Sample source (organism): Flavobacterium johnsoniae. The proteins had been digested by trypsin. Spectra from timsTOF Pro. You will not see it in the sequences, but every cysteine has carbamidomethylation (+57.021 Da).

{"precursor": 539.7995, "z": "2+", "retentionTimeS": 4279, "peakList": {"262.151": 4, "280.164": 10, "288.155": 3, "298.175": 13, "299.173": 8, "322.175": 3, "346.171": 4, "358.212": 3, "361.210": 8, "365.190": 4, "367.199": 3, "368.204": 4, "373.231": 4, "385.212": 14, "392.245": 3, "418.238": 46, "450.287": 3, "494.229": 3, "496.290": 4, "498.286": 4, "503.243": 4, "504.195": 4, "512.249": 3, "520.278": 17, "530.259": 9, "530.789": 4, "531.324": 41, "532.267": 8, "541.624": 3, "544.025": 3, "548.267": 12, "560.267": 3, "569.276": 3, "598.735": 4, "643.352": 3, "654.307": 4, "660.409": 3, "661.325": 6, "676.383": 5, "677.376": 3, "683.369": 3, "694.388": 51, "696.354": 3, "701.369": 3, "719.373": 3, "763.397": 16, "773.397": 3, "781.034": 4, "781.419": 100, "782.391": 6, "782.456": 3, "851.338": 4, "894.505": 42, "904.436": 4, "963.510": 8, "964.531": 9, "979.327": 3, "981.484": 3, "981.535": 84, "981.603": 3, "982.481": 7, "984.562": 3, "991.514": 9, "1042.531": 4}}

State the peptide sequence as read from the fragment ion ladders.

The 2+ precursor ion, m/z 539.7995, has neutral mass 1077.584 Da.

y ions read from the C-terminal end; the starting point is water plus a proton (19.018):
y2 262.151: +243.133 = a gap that may be D + K, or R + S (this step gives no order)
y? 418.238: +156.087 = a gap that may be R, or G + V (this step gives no order)
y? 531.324: +113.086 = L/I
y? 694.388: +163.064 = Y
y? 781.419: +87.031 = S
y? 894.505: +113.086 = L/I
y? 981.535: +87.030 = S
Last y ion to MH+: 97.06 = P

Starting from a proton (1.007), the b series reads from the N-terminus:
b? 298.175: +297.168 = a gap of unknown composition
b? 385.212: +87.037 = S
b? 548.267: +163.055 = Y

These singly charged ions give only part of the sequence: PSLSYL<gap 156.087><gap 243.133>. Read L as L or I.

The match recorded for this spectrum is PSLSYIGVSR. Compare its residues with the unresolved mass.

GV weighs 156.090, for the gap of 156.087.
SR weighs 243.133, for the gap of 243.133.
Whole peptide: calculated 1077.582 Da, measured 1077.584.

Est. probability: 99%
Interpreted peaks: 262.151 [y2] | 280.164 [b3-H2O] | 288.155 [int. SLS] | 298.175 [b3] | 367.199 [b4-H2O] | 385.212 [b4] | 418.238 [y4] | 520.278 [a5] | 530.259 [b5-H2O] | 530.789 [prec-H2O++] | 531.324 [y5] | 548.267 [b5] | 643.352 [b6-H2O] | 676.383 [y6-H2O] | 694.388 [y6] | 781.419 [y7] | 894.505 [y8] | 981.535 [y9]